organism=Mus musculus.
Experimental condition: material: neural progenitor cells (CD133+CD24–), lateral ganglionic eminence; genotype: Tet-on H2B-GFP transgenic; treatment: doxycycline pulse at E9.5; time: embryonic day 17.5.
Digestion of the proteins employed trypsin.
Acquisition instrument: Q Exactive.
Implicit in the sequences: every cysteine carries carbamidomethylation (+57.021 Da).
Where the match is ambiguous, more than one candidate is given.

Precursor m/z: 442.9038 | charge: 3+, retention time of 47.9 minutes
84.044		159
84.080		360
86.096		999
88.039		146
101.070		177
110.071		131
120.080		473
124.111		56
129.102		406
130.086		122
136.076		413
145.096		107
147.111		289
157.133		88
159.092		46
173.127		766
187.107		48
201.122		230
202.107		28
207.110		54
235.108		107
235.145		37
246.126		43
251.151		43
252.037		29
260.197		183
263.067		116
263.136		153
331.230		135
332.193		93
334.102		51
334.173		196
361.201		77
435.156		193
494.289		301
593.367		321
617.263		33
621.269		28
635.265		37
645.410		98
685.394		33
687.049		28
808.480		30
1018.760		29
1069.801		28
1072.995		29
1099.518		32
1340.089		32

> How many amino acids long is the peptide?
It contains 12 residues.

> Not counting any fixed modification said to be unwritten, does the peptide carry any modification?
Reportable modification: yes; oxidation on M5.

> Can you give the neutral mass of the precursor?
Take the m/z, subtract 1.00728, multiply what remains by 3, and you get 1325.690 Da.

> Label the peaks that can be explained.
84.08 = Imm-K-NH3 | 86.10 = Imm-L/I | 88.04 = Imm-D | 129.10 = y(1)-H2O | 130.09 = y(1)-NH3 | 136.08 = Imm-Y | 147.11 = y(1) | 173.13 = a(2) | 201.12 = b(2) | 207.11 = internal YA-CO | 235.11 = internal YA | 260.20 = y(2) | 263.07 = internal M(ox)D | 263.14 = internal VY | 331.23 = y(3) | 334.10 = internal AM(ox)D | 334.17 = internal VYA | 494.29 = y(4) | 593.37 = y(5) | 617.26 = b(6)-H2O | 635.27 = b(6)

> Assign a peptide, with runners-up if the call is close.
TVTAM(ox)DVVYALK (0.99)

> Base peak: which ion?
m/z 86.096: Imm-L/I, the immonium ion of leucine or isoleucine.